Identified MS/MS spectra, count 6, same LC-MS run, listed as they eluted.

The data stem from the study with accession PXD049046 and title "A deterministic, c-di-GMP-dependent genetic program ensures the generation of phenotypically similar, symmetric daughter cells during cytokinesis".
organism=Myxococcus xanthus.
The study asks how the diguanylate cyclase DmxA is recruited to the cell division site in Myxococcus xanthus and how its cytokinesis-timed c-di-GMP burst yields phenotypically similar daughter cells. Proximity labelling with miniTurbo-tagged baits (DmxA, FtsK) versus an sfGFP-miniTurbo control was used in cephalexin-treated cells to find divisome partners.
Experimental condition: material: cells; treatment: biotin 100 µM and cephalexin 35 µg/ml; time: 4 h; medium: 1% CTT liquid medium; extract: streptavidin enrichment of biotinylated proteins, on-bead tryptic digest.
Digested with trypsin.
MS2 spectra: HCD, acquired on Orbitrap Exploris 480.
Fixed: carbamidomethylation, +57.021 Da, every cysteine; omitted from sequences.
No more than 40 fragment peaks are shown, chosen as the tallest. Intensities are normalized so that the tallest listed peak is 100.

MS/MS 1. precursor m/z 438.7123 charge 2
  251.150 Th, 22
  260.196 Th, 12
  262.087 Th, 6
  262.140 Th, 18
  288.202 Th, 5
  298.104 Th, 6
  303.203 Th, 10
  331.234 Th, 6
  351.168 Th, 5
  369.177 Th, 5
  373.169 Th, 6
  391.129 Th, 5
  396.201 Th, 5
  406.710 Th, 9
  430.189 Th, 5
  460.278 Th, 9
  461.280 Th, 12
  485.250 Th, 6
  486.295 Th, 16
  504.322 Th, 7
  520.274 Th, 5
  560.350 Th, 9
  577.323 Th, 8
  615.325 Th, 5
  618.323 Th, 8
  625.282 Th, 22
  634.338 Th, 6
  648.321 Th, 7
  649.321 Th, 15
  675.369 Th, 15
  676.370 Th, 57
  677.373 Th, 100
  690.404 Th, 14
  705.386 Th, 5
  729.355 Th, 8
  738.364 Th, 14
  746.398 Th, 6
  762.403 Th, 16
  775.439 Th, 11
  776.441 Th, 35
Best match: M(+15.99)NEPEIK (highly likely)
Calculated monoisotopic mass: 875.4059 Da; Bond coverage: 3 of 6; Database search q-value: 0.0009
Explained peaks:
486.30,y4
260.20,y2
406.71,precursor-CH4SO²⁺
262.09,b2
430.19,precursor-NH3²⁺
391.13,b3
615.33,y5

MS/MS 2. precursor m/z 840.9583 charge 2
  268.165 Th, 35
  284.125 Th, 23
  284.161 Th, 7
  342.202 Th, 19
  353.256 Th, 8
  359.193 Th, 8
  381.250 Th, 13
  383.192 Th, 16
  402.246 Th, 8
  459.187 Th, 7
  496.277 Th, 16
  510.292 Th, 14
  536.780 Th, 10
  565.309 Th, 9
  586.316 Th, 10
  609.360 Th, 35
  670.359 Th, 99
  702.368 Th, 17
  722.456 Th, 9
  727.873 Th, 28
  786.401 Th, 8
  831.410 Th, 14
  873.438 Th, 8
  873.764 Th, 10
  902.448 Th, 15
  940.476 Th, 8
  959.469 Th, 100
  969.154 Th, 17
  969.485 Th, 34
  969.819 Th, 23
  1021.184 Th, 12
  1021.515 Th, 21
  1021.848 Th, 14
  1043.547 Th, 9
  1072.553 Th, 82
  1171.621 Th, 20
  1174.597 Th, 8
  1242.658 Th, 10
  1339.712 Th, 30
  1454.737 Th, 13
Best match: ILDPAVIGAEHYGVAR (almost certain)
Calculated monoisotopic mass: 1679.8995 Da; Bond coverage: 11 of 15; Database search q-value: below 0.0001
Explained peaks:
959.47,y9
670.36,y13²⁺
1072.55,y10
268.17,int PAV
609.36,b6
1339.71,y13
727.87,y14²⁺
284.13,int DPA
1171.62,y11
342.20,b3
702.37,y6
383.19,int DPAV
902.45,y8
510.29,b5
831.41,y7
381.25,int PAVI
1454.74,y14
586.32,y11²⁺
536.78,y10²⁺
1242.66,y12
565.31,y5
402.25,y4

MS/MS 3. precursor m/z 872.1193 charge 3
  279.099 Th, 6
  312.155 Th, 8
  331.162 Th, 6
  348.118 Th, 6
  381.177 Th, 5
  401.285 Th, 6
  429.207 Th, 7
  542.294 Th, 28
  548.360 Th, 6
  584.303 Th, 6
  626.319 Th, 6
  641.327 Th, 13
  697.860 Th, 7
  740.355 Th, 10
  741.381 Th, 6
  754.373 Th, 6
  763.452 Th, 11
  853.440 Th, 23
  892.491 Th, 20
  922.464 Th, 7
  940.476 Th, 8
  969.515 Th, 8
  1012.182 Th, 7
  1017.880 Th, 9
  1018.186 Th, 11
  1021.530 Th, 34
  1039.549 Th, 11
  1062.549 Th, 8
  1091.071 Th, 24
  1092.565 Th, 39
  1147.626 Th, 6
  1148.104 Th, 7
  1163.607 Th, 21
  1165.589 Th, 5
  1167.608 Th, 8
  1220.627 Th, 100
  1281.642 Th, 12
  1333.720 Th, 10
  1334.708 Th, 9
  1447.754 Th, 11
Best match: ADKGGLPDVSVQNIGAAEENTFLLR (almost certain)
Calculated monoisotopic mass: 2613.3398 Da; Bond coverage: 16 of 24; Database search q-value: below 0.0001
Explained peaks:
1220.63,y11
1092.57,y9
1021.53,y8
542.29,b6
853.44,b9
1163.61,y10
892.49,y7
641.33,b13²⁺
1281.64,b13
763.45,y6
1039.55,b11
1447.75,y13
1333.72,y12
940.48,b10
312.16,int PDV
1167.61,b12
922.46,b10-H2O
697.86,b14²⁺
429.21,b5
548.36,y4
626.32,int PDVSVQ
401.29,y3
754.37,b8
584.30,b12²⁺

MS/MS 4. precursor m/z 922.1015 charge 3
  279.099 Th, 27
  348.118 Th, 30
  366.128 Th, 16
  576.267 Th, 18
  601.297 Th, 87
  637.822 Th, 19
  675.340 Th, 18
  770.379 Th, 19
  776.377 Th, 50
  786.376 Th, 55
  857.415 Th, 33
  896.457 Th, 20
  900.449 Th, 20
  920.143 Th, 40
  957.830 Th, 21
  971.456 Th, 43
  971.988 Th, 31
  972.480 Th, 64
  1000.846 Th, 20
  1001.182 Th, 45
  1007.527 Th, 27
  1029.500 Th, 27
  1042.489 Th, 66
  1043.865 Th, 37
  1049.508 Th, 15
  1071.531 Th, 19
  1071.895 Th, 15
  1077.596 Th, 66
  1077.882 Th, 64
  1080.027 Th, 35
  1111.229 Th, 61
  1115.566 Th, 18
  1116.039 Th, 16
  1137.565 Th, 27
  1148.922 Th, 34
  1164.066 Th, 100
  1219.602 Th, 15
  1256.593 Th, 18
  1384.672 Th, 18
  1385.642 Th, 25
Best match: FEAEVVAMTASMLGADVANAGQPEEAR (highly likely)
Calculated monoisotopic mass: 2763.2844 Da; Bond coverage: 10 of 26; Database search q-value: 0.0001
Explained peaks:
601.30,y5
1042.49,y10
786.38,y7
971.46,y9
857.42,y8
576.27,b5
1256.59,y12
675.34,b6
1384.67,y14
1049.51,b10

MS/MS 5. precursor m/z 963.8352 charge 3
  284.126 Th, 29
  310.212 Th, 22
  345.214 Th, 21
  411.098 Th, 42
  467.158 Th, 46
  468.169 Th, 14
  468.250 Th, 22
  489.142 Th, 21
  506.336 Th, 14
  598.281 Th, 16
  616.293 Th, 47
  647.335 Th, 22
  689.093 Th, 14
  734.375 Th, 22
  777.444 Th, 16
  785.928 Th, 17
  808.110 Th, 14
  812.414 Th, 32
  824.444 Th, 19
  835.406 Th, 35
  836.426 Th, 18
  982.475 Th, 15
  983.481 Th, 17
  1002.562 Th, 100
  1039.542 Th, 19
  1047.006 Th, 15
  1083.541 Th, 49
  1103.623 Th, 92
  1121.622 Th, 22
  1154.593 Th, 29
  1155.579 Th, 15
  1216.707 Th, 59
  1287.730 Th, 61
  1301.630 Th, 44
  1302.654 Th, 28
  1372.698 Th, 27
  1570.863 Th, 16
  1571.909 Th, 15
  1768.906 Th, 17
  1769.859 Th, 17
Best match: QSTEAVPVPVLPDALAFATFTSGSTGTPK (highly likely)
Calculated monoisotopic mass: 2888.4808 Da; Bond coverage: 12 of 28; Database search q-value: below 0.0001
Explained peaks:
1103.62,b11-H2O
1083.54,y11
616.29,b6
1301.63,y13
835.41,y9
812.41,b8
284.13,int PDA
1372.70,y14
734.38,y8
647.34,y7
310.21,int PVL
1121.62,b11
345.21,y3
1039.54,y21²⁺
836.43,y17²⁺
1768.91,y18
983.48,y10 13C
598.28,b6-H2O
1570.86,b16-H2O
982.48,y10
506.34,int PVPVL

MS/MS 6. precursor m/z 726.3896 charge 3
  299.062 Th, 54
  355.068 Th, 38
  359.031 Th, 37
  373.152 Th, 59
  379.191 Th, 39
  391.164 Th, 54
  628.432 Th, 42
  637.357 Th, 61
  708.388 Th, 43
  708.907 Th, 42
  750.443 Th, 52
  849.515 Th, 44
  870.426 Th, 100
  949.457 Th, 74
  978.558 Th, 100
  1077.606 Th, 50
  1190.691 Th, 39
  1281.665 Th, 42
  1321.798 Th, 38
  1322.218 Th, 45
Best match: EFNIGSNPQLVEVLFTELK (highly likely)
Calculated monoisotopic mass: 2176.1416 Da; Bond coverage: 7 of 18; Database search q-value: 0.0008
Explained peaks:
978.56,y8
637.36,y5
373.15,b3-H2O
391.16,b3
750.44,y6
1077.61,y9
849.52,y7
1190.69,y10